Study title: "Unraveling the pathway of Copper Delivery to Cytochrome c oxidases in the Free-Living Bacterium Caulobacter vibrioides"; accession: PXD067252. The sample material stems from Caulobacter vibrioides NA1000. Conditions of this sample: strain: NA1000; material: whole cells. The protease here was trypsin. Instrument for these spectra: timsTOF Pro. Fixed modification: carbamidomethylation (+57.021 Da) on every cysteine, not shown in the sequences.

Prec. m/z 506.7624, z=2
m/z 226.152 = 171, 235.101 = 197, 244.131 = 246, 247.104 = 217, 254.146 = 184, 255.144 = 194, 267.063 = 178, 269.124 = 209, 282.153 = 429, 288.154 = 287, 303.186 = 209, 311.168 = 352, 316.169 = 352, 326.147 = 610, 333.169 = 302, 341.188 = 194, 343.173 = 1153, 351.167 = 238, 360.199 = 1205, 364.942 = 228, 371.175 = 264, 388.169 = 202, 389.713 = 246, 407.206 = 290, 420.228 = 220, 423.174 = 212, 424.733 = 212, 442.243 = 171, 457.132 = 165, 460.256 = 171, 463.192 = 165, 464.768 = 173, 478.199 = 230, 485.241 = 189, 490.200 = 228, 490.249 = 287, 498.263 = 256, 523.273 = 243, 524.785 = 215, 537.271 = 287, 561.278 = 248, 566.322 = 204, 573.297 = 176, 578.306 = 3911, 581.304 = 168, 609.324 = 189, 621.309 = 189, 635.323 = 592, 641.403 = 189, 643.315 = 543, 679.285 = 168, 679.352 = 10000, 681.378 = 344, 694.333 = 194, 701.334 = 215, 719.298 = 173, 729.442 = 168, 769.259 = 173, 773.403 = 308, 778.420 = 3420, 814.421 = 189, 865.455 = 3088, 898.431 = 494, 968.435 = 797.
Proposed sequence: FSVTAFGQR, probability 99%
Modified residues: none | Formula: C46H69N13O13 | Calculated monoisotopic mass: 1011.5138 Da | Error: -3.5 ppm | Intensity explained: 65% | Bond coverage: 5 of 8 | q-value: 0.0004 | Protein's organism: Caulobacter vibrioides | Observed mass: 1011.510 Da
Fragment annotation:
| m/z | ion |
|---|---|
| 679.35 | y6 |
| 578.31 | y5 |
| 778.42 | y7 |
| 865.46 | y8 |
| 360.20 | y3 |
| 343.17 | y3-NH3 |
| 635.32 | b6-H2O |
| 316.17 | b3-H2O |
| 288.15 | internal SVT |
| 561.28 | y5-NH3 |
| 389.71 | y7++ |